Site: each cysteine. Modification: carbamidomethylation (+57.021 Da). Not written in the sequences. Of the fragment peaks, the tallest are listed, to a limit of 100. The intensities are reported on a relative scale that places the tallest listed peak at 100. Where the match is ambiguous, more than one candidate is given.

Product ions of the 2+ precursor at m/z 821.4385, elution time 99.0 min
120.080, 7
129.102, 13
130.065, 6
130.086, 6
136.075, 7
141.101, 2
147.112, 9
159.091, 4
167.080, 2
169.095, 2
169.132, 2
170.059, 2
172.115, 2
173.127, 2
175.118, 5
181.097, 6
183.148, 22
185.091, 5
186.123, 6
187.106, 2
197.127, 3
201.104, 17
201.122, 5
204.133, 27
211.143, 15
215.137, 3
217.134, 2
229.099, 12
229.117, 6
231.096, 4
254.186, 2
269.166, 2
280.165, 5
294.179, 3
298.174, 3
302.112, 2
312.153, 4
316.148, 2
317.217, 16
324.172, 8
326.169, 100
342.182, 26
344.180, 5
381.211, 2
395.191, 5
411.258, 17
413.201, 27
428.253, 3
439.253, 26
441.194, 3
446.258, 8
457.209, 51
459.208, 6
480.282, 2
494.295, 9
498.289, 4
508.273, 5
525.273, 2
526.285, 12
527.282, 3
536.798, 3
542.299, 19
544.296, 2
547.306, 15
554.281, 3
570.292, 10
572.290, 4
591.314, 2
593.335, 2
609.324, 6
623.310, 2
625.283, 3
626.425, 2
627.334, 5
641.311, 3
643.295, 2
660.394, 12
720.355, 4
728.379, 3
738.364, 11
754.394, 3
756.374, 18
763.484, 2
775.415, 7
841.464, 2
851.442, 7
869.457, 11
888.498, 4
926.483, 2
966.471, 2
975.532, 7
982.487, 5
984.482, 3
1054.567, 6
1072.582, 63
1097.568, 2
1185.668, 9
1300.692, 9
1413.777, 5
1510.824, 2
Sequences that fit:
* MPLDLPSLDLTEIGK (prob. 99%)
Molecular formula: C73H124N16O24S
Precursor mass error: -4.3 ppm
Share of listed intensity explained: 77%
Bond coverage: 14 of 14
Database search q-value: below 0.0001
Taxon: Nitrospira moscoviensis
Stretches of unproven order: none
Annotated peaks: 326.169 -> int PLD, 1072.582 -> y10, 457.209 -> b4, 204.133 -> y2, 413.201 -> int DLPS, 439.253 -> int PLDL, 342.182 -> b3, 183.148 -> int PL-CO, 542.299 -> a5, 201.104 -> a2, 411.258 -> int LPSL, 317.217 -> y3, 547.306 -> y5, 211.143 -> int PL, 129.102 -> y1-H2O, 229.099 -> b2, 660.394 -> y6, 526.285 -> int PSLDL, 570.292 -> b5, 147.112 -> y1, 1300.692 -> y12, 1185.668 -> y11, 446.258 -> y4, 324.172 -> b3-H2O, 775.415 -> y7, 975.532 -> y9, 130.086 -> y1-NH3, 186.123 -> y2-H2O, 229.117 -> int LD, 1054.567 -> y10-H2O, 459.208 -> int DLTE, 1413.777 -> y13, 280.165 -> int LPS-H2O, 185.091 -> int PS, 627.334 -> int PSLDLT, 201.122 -> int SL, 982.487 -> b9, 344.180 -> int LTE, 231.096 -> int TE, 888.498 -> y8, 298.174 -> int LPS, 197.127 -> int LT-H2O, 536.798 -> y10²⁺, 215.137 -> int LT, 316.148 -> int SLD, 173.127 -> int SL-CO, 167.080 -> int PS-H2O, 1510.824 -> y14, 593.335 -> y11²⁺, 187.106 -> y2-NH3

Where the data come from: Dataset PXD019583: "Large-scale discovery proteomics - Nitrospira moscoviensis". Species: Nitrospira moscoviensis. The sample: run type: fraction series; strain: M-1; genome: NZ_CP011801.1; material: cells; medium: NOB mineral salts medium with nitrite; setting: membrane bioreactor, steady state; extract: soluble protein fraction, high pH reversed-phase fractionated; fraction: high pH fraction 6. Digestion protease: trypsin. The instrument in this experiment was Q Exactive.